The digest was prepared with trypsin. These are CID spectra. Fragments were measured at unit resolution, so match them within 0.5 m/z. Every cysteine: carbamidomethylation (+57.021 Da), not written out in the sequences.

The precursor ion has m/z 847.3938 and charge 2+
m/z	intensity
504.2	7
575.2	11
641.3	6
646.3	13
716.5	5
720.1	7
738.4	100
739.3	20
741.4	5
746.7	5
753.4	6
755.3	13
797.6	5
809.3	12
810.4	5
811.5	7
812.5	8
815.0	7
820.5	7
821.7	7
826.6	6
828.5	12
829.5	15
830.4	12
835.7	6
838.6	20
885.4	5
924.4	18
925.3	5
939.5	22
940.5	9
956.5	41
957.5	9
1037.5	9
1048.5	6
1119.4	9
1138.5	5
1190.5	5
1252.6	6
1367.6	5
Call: AIAADNTLDYAANFSH [99%]
Molecular formula: C74H108N20O26 | Calculated mass: 1692.7744 Da | Observed mass: 1692.773 Da | Termini: one end was not made by the enzyme
Assigned peaks:
504.2  y4
575.2  y5
646.3  y6
753.4  b8-17
755.3  y14^2
809.3  y7
810.4  y7 iso1
838.6  prec-18^2
885.4  b9
924.4  y8
925.3  y8 iso1
1037.5  y9
1048.5  b10
1119.4  b11
1138.5  y10
1190.5  b12
1252.6  y11
1367.6  y12